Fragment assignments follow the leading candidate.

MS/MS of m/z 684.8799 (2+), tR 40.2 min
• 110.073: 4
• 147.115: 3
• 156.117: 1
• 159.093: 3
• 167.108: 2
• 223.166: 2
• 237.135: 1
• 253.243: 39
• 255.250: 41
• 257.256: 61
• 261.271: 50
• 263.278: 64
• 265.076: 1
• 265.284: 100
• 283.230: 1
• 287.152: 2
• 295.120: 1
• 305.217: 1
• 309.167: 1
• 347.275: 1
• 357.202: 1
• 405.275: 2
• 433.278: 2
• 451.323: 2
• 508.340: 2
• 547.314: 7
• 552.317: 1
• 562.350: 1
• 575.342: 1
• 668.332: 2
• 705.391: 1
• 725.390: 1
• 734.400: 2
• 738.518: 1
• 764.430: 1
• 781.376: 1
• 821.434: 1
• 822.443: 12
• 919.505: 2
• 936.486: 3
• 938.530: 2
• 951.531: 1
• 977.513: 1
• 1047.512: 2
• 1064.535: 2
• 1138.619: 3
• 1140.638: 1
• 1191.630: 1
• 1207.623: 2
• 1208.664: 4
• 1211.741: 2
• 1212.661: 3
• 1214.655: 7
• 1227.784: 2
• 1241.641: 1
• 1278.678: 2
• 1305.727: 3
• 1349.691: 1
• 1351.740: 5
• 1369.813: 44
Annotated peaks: 451.323 (y1 +K[TMTpro]); 508.340 (y2 +G); 725.390 (y4 +GC[Carbamidomethyl]); 822.443 (y5 +P); 936.486 (y6 +N); 547.314 (b2 +[TMTpro]-QN); 405.275 (a1)
Top hit: [TMTpro]-QNPGC[Carbamidomethyl]GK[TMTpro] - 90%
Modifications: a TMTpro tag on the N-terminus, carbamidomethylation on C5 and a TMTpro tag on K7 | Chemical formula: C45[13C]14H99N13[15N]4O17S | Precursor error: -1.8 ppm | Intensity explained: 6% | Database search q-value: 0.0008 | Protein match: Protein artemis (Dclre1c, A0A8C2MUG4) | Position in protein: 429-435 | Order taken from the database: G4-C5

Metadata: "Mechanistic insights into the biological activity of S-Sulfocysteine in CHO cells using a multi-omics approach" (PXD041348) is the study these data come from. Sampled organism(s): Cricetulus griseus. The study examines how S-sulfocysteine, a cysteine derivative used in feeds, is taken up and metabolized by antibody-producing CHO-K1 GS cells during a fed-batch process. Cells fed cysteine or S-sulfocysteine were sampled over culture days for metabolomics and TMT-based proteomics. These runs are high-pH fractions of one TMT-multiplexed day-10 proteome sample. The sample: run type: fraction series; strain: CHO-K1 GS; material: cells; extract: tryptic peptides, high pH reversed-phase fraction; fraction: fraction 3. Proteins were cut into peptides with trypsin. Tandem mass spectra were obtained on timsTOF Pro.